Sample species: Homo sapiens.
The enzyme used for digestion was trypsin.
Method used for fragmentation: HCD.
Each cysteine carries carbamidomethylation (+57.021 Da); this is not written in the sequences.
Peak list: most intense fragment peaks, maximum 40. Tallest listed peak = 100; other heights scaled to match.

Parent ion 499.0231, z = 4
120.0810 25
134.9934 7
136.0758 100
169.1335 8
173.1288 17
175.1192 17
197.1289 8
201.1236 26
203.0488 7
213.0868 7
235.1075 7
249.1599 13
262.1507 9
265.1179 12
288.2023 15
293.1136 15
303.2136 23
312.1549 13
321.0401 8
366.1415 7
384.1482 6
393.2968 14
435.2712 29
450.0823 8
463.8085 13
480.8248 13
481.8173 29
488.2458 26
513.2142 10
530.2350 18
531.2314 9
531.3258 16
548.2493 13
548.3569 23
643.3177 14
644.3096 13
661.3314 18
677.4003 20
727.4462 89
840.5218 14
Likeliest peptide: QNASFLYETVLPVVEKR
Estimated probability: 90%
PTMs: none
Precursor mass error: -2.4 ppm
Cleavages seen: 6 of 16
From protein: Exocyst complex component 8 (EXOC8, Q8IYI6)
Position in protein: 676-692
Taxon: Homo sapiens
Marked peaks: y1 175.1192 | y2 303.2136 | y4 531.3258 | y6 727.4462 | b5 548.2493 | b6 661.3314 | b4-NH3 384.1482 | b5-H2O 530.2350 | b6-H2O 643.3177 | b6-NH3 644.3096 | int PV-CO 169.1335 | int TV-CO 173.1288 | int PV 197.1289 | int TV 201.1236 | int SF 235.1075 | int YE-CO 265.1179 | int YE 293.1136 | immonium F 120.0810 | immonium Y 136.0758